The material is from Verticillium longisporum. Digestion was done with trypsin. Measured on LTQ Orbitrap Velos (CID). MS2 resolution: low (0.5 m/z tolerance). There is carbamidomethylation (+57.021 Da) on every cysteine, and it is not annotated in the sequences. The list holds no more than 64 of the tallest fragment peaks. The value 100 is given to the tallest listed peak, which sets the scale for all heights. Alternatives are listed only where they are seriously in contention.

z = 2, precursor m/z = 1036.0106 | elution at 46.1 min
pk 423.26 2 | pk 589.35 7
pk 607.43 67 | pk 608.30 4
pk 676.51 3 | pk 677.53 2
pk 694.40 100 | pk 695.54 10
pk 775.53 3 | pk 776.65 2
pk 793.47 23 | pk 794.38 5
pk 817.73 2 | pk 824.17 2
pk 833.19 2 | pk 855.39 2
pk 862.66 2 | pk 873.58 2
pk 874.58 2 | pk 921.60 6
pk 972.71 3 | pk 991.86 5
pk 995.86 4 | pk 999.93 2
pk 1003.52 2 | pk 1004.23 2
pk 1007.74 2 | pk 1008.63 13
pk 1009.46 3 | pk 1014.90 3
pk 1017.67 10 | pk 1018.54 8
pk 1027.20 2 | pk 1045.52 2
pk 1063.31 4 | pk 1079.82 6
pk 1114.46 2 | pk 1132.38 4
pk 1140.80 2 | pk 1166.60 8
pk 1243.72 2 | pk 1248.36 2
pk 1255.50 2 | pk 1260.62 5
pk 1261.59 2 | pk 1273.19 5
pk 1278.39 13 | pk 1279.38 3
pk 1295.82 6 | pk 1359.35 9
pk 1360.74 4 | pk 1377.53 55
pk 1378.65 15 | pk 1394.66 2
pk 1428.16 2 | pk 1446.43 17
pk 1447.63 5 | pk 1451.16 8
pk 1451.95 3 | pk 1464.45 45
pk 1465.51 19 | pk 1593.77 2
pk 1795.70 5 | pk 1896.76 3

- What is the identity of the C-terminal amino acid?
  Arginine (R).

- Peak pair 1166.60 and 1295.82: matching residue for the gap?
  The gap equals 129.22 and corresponds to glutamate (E), which has a residue mass of 129.04.

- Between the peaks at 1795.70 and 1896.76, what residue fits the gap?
  Taking the difference yields 101.06, in agreement with threonine (T), residue mass 101.05.

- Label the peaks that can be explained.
    423.26 y3
  607.43 y5
  608.30 y5 M+1
  676.51 y6-H2O
  694.40 y6
  695.54 y6 M+1
  775.53 y7-H2O
  793.47 y7
  794.38 y7 M+1
  833.19 y16 2+
  921.60 y8
  1008.63 y9
  1009.46 y9 M+1
  1027.20 prec-H2O 2+
  1045.52 b11-H2O
  1166.60 y11
  1260.62 b13-H2O
  1278.39 b13
  1279.38 b13 M+1
  1295.82 y12
  1360.74 b14-NH3
  1377.53 b14
  1378.65 b14 M+1
  1394.66 y13
  1464.45 b15
  1465.51 b15 M+1
  1795.70 b18
  1896.76 b19

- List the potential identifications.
  TSFAAQAVESASQVSPSFTR (0.99)